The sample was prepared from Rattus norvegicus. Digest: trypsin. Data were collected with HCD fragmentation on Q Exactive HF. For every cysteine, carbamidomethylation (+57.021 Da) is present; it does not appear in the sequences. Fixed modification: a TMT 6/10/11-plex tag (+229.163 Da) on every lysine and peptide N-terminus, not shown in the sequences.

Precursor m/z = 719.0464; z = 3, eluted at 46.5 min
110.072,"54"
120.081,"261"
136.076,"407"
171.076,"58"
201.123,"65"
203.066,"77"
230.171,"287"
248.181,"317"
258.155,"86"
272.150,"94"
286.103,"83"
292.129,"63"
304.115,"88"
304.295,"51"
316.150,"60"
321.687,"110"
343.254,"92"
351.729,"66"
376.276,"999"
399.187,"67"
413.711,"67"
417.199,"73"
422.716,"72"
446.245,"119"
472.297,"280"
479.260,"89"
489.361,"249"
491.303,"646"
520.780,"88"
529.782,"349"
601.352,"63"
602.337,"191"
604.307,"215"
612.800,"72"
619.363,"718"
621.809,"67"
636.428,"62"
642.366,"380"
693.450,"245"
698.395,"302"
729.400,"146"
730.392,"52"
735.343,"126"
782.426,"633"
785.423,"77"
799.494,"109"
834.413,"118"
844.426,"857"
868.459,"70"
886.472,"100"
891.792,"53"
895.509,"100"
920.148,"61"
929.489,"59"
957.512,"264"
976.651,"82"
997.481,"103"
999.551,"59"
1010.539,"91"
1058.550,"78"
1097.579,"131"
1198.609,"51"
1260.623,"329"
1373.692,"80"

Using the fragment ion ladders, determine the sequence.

Charge 3+ and m/z 719.0464 put the neutral mass of the precursor at 2154.117 Da.

Start at 19.018 (water plus a proton) and follow the y series from the C-terminus:
y1 376.276: +357.258 = K(+229.16)
y2 491.303: +115.027 = D
y3 619.363: +128.060 = Q
y4 782.426: +163.063 = Y
y5 895.509: +113.083 = L/I
y6 1010.539: +115.030 = D
y7 1097.579: +87.040 = S
y8 1198.609: +101.030 = T
Gap from the last y ion to MH+: 956.52 = a gap that this step does not resolve

With a proton (1.007) as the starting point, the b ladder from the N-terminus reads:
b2 446.245: +445.238 = a gap that may be D + T, or E + S, after taking off the terminal +229.16 (this step gives no order)
b4 642.366: +196.121 = a gap that may be P + V (this step gives no order)
b5 729.400: +87.034 = S
b6 844.426: +115.026 = D
b7 957.512: +113.086 = L/I
b8 1058.550: +101.038 = T
b10 1260.623: +202.073 = a gap that may be A + M, or D + S (this step gives no order)
b11 1373.692: +113.069 = L/I

These singly charged ions give only part of the sequence: <gap 445.238><gap 196.121>SDLTSDLYQDK. L is written for L/I.

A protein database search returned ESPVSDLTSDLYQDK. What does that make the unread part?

445.238 Da is [TMT6plex]-ES, whose residues add up to 445.238.
196.121 Da is PV, whose residues add up to 196.121.
Its calculated mass is 2154.110 Da, and the precursor gives 2154.117.

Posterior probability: 0.99
Fragment annotation:
imm. Y 136.076
internal SD 203.066
cleaved tag 230.171
internal TSD-H2O 286.103
internal YQ 292.129
internal TSD 304.115
internal SDL 316.150
y1 376.276
internal PVSD 399.187
internal SDLT 417.199
b2 446.245
y2 491.303
y3-H2O 601.352
y3-NH3 602.337
y3 619.363
b4 642.366
b5 729.400
y4 782.426
b6 844.426
y5 895.509
b7 957.512
y6 1010.539
b8 1058.550
y7 1097.579
y8 1198.609
b10 1260.623
b11 1373.692
Probable second peptide in the scan: IPDTETLCYVMPSSSAR, charge 3, m/z 719.36; its peaks: y6 604.307, y7 735.343, b5 785.423, y8 834.413, b6 886.472, y9 997.481, b7 999.551